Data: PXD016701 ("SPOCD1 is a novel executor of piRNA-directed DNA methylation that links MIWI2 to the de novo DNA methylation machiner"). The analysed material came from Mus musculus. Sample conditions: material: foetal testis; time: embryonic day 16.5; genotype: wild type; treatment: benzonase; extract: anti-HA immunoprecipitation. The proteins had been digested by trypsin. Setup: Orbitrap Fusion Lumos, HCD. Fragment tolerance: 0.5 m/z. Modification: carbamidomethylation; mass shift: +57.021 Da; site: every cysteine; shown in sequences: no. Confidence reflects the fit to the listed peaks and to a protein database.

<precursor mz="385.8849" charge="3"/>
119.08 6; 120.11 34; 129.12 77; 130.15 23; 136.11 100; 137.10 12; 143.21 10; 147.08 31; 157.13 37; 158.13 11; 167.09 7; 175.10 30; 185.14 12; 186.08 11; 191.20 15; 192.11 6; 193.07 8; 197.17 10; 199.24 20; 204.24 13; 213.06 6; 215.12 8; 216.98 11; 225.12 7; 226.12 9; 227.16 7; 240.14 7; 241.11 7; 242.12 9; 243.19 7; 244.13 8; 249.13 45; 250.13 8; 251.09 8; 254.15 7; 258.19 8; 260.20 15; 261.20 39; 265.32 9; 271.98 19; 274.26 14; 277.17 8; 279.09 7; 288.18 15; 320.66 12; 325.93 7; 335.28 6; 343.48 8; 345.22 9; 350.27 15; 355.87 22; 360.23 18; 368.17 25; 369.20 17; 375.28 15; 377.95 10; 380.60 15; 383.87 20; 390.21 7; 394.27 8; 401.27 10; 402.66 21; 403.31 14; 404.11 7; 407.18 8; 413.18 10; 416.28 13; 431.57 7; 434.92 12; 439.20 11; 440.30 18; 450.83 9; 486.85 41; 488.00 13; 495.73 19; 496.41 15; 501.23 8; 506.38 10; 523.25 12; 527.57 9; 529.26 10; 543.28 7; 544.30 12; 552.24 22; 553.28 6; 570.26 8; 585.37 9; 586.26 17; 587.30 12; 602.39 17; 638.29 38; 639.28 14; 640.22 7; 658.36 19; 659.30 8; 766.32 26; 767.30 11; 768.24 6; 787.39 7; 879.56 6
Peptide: YILKDYVGGK [0.99]
Modifications: none | Chemical formula: C55H86N12O15 | Monoisotopic mass: 1154.6336 Da | Matched intensity: 33% | Cleavages seen: 8 of 9 | Protein's organism: Mus musculus | Precursor neutral mass: 1154.633 Da
Annotated peaks:
mz,ion
147.08,y1+
204.24,y2+
261.20,y3+
360.23,y4+
523.25,y5+
638.29,y6+
766.32,y7+
383.87,y7++
879.56,y8+
440.30,y8++
277.17,b2+
390.21,b3+
129.12,y1-H2O+
244.13,y3-NH3+
501.23,b4-NH3+
249.13,a2+
136.11,imm Y
639.28,y6+ M+1
767.30,y7+ M+1